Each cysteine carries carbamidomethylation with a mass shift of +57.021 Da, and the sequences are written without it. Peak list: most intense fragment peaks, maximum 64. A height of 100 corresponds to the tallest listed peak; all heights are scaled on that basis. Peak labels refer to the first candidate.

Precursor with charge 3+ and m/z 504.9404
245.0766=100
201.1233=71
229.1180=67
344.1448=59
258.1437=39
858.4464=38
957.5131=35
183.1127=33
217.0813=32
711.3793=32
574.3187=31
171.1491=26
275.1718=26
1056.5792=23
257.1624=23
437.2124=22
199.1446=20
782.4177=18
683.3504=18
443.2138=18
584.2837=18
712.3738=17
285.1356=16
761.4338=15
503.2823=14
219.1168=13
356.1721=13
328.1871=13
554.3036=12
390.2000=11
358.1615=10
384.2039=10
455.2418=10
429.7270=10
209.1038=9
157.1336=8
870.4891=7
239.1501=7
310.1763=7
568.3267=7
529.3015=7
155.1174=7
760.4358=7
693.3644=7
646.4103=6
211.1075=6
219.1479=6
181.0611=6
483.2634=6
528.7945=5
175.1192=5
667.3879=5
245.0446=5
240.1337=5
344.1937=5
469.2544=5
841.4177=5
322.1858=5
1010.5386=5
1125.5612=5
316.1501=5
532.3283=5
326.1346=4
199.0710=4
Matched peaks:
275.1718: y_2 +QK
390.2000: y_3 +D
503.2823: y_4 +L
574.3187: y_5 +A
711.3793: y_6 +H
858.4464: y_7 +F
429.7270: y_7^2+
957.5131: y_8 +V
1056.5792: y_9 +V
528.7945: y_9^2+
229.1180: b_2 +ID
358.1615: b_3 +E
1010.5386: b_9
257.1624: y_2-H2O
258.1437: y_2-NH3
693.3644: y_6-H2O
841.4177: y_7-NH3
211.1075: b_2-H2O
201.1233: a_2
310.1763: int. EVV-H2O
322.1858: int. HAL
326.1346: int. DEV-H2O
328.1871: int. EVV
344.1448: int. DEV
356.1721: int. FHA
384.2039: int. VFH
437.2124: int. HALD
443.2138: int. DEVV
455.2418: int. VFHA
469.2544: int. FHAL
ID: IDEVVVFHALDQK
Confidence in the match: firm
PTMs: none
Theoretical neutral mass: 1511.7984 Da
Precursor mass error: +0.6 ppm
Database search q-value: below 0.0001
Source protein: Chaperone protein ClpB (clpB, Q1LLY8)
Measured neutral mass: 1511.799 Da
Order taken from the database: I1-D2, Q12-K13

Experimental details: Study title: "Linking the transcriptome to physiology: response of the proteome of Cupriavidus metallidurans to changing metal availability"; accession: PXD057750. The sample was obtained from Cupriavidus metallidurans CH34. The sample: medium: Tris-buffered mineral salt medium with sodium gluconate. Proteins were digested with trypsin. Peptides were fragmented with HCD and the spectra were recorded on Orbitrap Exploris 480.